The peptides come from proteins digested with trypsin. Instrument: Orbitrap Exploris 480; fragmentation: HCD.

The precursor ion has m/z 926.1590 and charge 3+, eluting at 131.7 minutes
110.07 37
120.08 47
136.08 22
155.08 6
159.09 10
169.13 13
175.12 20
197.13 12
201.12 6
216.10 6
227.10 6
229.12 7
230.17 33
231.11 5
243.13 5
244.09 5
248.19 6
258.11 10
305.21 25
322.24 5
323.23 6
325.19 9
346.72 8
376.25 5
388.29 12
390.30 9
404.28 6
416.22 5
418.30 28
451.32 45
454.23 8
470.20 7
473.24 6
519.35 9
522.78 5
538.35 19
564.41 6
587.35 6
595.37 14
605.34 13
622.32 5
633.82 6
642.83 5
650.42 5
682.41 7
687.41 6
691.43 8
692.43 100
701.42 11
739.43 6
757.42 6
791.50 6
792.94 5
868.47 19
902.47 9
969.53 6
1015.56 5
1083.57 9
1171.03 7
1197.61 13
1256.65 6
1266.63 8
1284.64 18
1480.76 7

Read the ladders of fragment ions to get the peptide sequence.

Precursor m/z = 926.1590, charge = 3+, neutral mass = 2775.455 Da.

From the C-terminus, the y series, with water plus one proton (19.018) as its origin:
y1 451.32: +432.30 = K(+304.21)
y2 538.35: +87.03 = S
y3 595.37: +57.02 = G
y4 692.43: +97.06 = P
y5 791.50: +99.07 = V
Mass difference, last y ion to MH+: 1984.96 = a gap of unknown composition

b fragments, read from the N-terminus, starting with one proton (1.007):
b1 418.30: +417.29 = L/I with the terminal +304.21
b2 519.35: +101.05 = T
b3 682.41: +163.06 = Y
b4 739.43: +57.02 = G
b5 868.47: +129.04 = E
b6 969.53: +101.06 = T
b 1083.57: +114.04 = maybe N, or G + G
b 1197.61: +114.04 = N
b 1284.64: +87.03 = S
b 1480.76: +196.12 = a gap that may be P + V (this step gives no order)

Joining the ladders at b 1480.76 and y 791.50: 505.21 = a gap of unknown composition

What the steps support is [TMTpro]-LTYGET<114.04>NS<196.12><505.21>VPGSK[TMTpro]; they leave the rest open. I and L are not distinguished.

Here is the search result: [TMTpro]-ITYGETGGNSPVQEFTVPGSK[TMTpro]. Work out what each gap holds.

- GG: calculated 114.043, observed 114.04
- PV: calculated 196.121, observed 196.12
- QEFT: calculated 505.217, observed 505.21
Peptide mass: 2775.458 Da (calculated).

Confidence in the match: 0.99
Fragment assignments: y1 (451.32) | y2 (538.35) | y3 (595.37) | y4 (692.43) | y4^2+ (346.72) | y5 (791.50) | b1 (418.30) | b2 (519.35) | b3 (682.41) | b4 (739.43) | b5 (868.47) | b6 (969.53) | b8 (1083.57) | b9 (1197.61) | b10 (1284.64) | b12 (1480.76) | b10-H2O (1266.63) | a1 (390.30) | a10 (1256.65) | PG internal (155.08) | PV-CO internal (169.13) | PV internal (197.13) | TV internal (201.12) | TGG internal (216.10) | QE internal (258.11) | PVQ internal (325.19) | PVQE internal (454.23) | imm. F (120.08) | imm. Y (136.08) | tag ion (305.21)